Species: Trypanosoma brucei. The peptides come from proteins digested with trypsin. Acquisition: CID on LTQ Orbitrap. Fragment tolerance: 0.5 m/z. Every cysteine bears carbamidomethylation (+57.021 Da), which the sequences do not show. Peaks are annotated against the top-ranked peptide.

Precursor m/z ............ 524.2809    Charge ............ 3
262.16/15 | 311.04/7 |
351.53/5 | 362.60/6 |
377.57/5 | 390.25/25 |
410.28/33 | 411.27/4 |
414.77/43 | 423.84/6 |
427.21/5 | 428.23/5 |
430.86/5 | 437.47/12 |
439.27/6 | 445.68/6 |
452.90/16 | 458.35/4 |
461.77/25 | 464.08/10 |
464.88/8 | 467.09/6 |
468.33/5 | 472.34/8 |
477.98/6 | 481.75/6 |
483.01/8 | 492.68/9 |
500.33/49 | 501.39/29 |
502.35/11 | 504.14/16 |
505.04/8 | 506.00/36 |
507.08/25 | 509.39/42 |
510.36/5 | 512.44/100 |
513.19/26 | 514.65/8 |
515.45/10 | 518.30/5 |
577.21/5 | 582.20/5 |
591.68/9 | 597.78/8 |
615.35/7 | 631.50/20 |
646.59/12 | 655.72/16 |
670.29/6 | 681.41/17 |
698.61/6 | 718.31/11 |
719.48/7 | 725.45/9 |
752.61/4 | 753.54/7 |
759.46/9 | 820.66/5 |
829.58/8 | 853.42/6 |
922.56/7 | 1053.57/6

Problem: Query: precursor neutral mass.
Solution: That works out to 1569.821 Da: (m/z − 1.00728) × 3.

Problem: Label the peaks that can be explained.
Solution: 262.16 is y2; 390.25 is y3; 718.31 is y6; 410.28 is y7(2+); 445.68 is y8(2+); 681.41 is b5; 853.42 is b7; 427.21 is b7(2+); 1053.57 is b9; 591.68 is b10(2+); 655.72 is b11(2+); 500.33 is y4-H2O; 461.77 is b8-H2O(2+); 646.59 is b11-H2O(2+); 631.50 is y5 or y11-H2O(2+); 719.48 is y6 M+1

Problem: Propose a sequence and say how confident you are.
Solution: KYELFATSLQQSR
Probability correct: 99%